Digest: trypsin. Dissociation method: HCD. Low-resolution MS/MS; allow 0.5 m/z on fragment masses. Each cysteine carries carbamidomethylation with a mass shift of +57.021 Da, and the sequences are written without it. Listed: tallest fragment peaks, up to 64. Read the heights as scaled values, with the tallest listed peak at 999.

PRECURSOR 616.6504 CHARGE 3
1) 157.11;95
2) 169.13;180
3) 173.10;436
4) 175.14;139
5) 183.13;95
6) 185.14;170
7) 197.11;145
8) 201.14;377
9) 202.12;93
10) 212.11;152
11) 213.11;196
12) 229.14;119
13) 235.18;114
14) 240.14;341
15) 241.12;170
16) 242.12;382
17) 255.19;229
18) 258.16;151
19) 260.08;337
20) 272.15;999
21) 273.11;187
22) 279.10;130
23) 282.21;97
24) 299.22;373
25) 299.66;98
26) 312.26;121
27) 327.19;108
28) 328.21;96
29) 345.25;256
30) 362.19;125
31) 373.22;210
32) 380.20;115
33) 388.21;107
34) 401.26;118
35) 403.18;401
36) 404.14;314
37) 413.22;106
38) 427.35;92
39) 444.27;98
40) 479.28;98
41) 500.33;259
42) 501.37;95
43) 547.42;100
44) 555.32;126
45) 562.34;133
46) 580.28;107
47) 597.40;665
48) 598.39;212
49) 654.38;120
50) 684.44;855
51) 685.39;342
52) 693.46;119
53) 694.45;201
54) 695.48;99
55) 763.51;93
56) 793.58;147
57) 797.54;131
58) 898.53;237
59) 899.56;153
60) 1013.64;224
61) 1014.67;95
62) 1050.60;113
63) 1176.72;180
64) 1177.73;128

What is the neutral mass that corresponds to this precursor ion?
1846.929 Da, which is the difference m/z − 1.00728 multiplied by 3.

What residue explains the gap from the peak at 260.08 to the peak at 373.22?
Between the peaks lies a gap of 113.14, matching leucine or isoleucine (L/I), for which the residue mass is 113.08.

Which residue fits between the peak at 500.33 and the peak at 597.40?
Delta = 97.07; match: proline (P) (residue mass 97.05).

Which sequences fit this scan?
#1 GSDLVTVYDTLSPVEPR, 99%

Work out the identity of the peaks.
ion	m/z
y_1	175.14
y_2	272.15
y_3	401.26
y_3(2+)	201.14
y_4	500.33
y_5	597.40
y_5(2+)	299.22
y_6	684.44
y_7	797.54
y_8	898.53
y_9	1013.64
y_10	1176.72
b_3	260.08
b_4	373.22
y_1-18	157.11
y_2-17	255.19
b_3-18	242.12
b_6-18	555.32
b_7-18	654.38
a_4	345.25
a_5	444.27
y_4 M+1	501.37
y_5 M+1	598.39
y_6 M+1	685.39
y_8 M+1	899.56
y_9 M+1	1014.67
y_10 M+1	1177.73

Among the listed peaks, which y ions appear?
y1, y2, y3, y4, y5, y6, y7, y8, y9 and y10.

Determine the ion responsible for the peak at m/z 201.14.
m/z 201.14 corresponds to y_3(2+), i.e. the last 3 residues (EPR), charge 2+.